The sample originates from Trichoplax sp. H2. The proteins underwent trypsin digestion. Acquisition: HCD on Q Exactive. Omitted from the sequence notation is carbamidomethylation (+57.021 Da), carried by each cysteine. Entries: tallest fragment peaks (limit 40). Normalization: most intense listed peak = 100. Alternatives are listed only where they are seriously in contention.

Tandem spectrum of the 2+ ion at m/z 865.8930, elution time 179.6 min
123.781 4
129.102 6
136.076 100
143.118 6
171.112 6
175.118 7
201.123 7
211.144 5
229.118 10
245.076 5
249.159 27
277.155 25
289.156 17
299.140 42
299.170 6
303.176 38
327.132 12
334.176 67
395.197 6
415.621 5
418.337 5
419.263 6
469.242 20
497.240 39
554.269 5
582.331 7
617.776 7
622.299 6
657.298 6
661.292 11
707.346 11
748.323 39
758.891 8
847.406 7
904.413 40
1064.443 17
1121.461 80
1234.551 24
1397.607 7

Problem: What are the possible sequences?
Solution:
* GIYYLGCGVSGGEDGAR, probability 99%

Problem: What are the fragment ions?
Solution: 136.076 immonium Y, 143.118 a2, 171.112 b2, 175.118 y1, 245.076 int(ED), 249.159 int(IY-CO), 277.155 int(IY), 299.140 int(YY-CO), 303.176 y3, 327.132 int(YY), 334.176 b3, 469.242 a4, 497.240 b4, 617.776 y13^2+, 661.292 y7, 748.323 y8, 904.413 y10, 1064.443 y11, 1121.461 y12, 1234.551 y13, 1397.607 y14

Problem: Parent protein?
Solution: 6-phosphogluconate dehydrogenase, decarboxylating (TRIADDRAFT_64046, B3S0A8, Trichoplax adhaerens), residues 124 to 140.